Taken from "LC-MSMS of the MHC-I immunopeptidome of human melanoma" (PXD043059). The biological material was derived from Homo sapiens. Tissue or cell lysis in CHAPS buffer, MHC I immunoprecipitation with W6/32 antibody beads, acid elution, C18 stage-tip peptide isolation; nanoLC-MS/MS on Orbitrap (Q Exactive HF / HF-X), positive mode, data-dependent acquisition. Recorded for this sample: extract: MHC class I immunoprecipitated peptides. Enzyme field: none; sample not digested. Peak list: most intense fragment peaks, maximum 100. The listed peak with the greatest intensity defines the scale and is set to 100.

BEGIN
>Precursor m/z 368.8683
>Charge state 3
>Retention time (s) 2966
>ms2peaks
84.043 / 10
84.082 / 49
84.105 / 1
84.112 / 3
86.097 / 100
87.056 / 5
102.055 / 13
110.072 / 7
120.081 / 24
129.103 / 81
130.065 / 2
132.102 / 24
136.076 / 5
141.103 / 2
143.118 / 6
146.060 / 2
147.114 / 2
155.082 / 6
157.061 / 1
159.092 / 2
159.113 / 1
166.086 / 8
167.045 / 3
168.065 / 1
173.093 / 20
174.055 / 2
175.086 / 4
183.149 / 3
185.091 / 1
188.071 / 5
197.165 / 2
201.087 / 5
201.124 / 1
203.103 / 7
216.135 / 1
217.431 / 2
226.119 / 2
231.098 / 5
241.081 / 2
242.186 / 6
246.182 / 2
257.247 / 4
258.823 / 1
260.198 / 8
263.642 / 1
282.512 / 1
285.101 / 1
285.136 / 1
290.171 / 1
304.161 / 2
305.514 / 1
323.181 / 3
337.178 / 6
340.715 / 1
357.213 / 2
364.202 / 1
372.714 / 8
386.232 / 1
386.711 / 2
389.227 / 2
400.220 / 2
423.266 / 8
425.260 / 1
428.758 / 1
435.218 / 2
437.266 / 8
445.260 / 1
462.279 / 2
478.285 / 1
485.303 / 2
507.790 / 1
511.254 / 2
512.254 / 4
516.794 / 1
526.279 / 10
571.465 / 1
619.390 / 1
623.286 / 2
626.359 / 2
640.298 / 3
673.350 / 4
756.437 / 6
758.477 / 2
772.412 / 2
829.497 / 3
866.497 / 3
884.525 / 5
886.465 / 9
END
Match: KLM(ox)HFVNSL [near certain, 99%]
PTMs: oxidation on M3; Formula: C50H81N13O13S; Theoretical neutral mass: 1103.5798 Da; Share of listed intensity explained: 45%; Backbone bonds with an ion: 7 of 8; From protein: Gamma-tubulin complex component 5 (TUBGCP5, Q96RT8); Position in protein: 889-897
What each peak is: 84.082 Imm-K-NH3, 86.097 Imm-L/I, 87.056 Imm-N, 110.072 Imm-H, 120.081 Imm-F, 132.102 y(1), 201.124 y(2)-H2O, 242.186 b(2), 263.642 b(4)²⁺, 337.178 b(5)²⁺, 386.711 b(6)²⁺, 389.227 b(3), 435.218 b(7)-NH3²⁺, 462.279 b(4)-CH4SO, 526.279 b(4), 673.350 b(5), 772.412 b(6), 886.465 b(7)